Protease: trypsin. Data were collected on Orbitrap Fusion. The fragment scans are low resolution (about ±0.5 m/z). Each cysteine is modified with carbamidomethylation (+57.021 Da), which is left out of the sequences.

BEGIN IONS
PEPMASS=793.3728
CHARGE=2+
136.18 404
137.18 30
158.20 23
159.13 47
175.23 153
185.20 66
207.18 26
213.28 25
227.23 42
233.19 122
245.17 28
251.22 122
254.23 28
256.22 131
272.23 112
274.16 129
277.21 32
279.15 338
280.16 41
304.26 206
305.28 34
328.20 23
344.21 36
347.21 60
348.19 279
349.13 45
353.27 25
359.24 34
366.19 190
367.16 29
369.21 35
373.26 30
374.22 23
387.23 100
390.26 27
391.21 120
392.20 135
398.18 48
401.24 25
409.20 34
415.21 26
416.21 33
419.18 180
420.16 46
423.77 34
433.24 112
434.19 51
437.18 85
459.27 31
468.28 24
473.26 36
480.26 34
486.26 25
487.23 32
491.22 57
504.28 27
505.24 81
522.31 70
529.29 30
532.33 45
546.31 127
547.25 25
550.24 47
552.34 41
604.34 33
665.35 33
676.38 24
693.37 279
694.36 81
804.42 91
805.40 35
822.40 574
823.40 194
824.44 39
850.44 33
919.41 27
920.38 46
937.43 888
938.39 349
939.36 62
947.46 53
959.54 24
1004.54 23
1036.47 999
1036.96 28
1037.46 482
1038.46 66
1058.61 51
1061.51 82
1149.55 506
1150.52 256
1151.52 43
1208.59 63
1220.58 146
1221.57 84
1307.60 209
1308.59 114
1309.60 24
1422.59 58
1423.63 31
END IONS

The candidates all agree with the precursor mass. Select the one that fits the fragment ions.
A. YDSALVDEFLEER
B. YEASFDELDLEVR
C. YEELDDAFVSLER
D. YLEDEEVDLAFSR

YDSALVDEFLEER, candidate A. Matched b and y fragment ions: 16 for A, 4 for B, 5 for C and 7 for D.

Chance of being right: 0.99
Ion assignments: 158.20: y1-NH3; 175.23: y1; 251.22: a2; 279.15: b2; 304.26: y2; 348.19: b3-H2O; 366.19: b3; 367.16: b3 M+1; 409.20: a4; 415.21: y3-H2O; 416.21: y3-NH3; 419.18: b4-H2O; 433.24: y3; 437.18: b4; 522.31: a5; 529.29: y4-NH3; 532.33: b5-H2O; 546.31: y4; 547.25: y4 M+1; 550.24: b5; 676.38: y5-NH3; 693.37: y5; 694.36: y5 M+1; 804.42: y6-H2O; 822.40: y6; 823.40: y6 M+1; 919.41: y7-H2O; 920.38: y7-NH3; 937.43: y7; 938.39: y7 M+1; 1036.47: y8; 1149.55: y9; 1150.52: y9 M+1; 1220.58: y10; 1221.57: y10 M+1; 1307.60: y11; 1308.59: y11 M+1; 1422.59: y12; 1423.63: y12 M+1